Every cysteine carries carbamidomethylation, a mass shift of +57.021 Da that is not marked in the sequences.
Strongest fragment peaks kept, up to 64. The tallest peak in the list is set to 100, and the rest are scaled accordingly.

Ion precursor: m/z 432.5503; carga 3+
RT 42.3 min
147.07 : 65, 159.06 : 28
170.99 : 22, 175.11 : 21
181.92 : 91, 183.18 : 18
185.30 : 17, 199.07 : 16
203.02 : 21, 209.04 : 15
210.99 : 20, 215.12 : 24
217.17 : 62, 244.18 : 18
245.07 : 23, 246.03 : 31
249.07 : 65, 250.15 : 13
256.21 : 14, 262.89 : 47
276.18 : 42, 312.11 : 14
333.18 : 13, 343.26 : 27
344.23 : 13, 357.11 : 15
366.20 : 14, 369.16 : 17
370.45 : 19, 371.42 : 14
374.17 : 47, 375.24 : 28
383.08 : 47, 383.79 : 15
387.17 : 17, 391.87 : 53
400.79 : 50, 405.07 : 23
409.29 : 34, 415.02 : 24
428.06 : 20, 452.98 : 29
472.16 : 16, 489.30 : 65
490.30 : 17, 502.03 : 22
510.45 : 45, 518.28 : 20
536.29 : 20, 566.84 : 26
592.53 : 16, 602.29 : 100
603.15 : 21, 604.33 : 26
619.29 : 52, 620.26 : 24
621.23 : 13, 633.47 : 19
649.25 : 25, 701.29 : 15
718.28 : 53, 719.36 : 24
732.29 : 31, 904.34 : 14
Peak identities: 147.07 (y1) | 333.18 (y2) | 489.30 (y3) | 245.07 (y3^2+) | 604.33 (y4) | 718.28 (y5) | 409.29 (y6^2+) | 904.34 (y7) | 452.98 (y7^2+) | 510.45 (y8^2+) | 701.29 (y5-17) | 374.17 (b3-18) | 249.07 (a2) | 159.06 (W immonium) | 490.30 (y3 isotope) | 719.36 (y5 isotope)
Hits:
* YIDSVNDRWK - 0.99
Monoisotopic mass: 1294.6306 Da
From protein: Aspartate-semialdehyde dehydrogenase (asd, D6GSA1)

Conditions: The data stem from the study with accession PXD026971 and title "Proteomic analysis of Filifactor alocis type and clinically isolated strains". Biological source: Filifactor alocis. Sample conditions: material: cells; medium: fastidious anaerobe agar; time: 3 days; extract: tryptic digest (PreOmics iST). The digesting enzyme was trypsin. Setup: Orbitrap Fusion, HCD. Expect fragment mass errors of up to 0.5 m/z.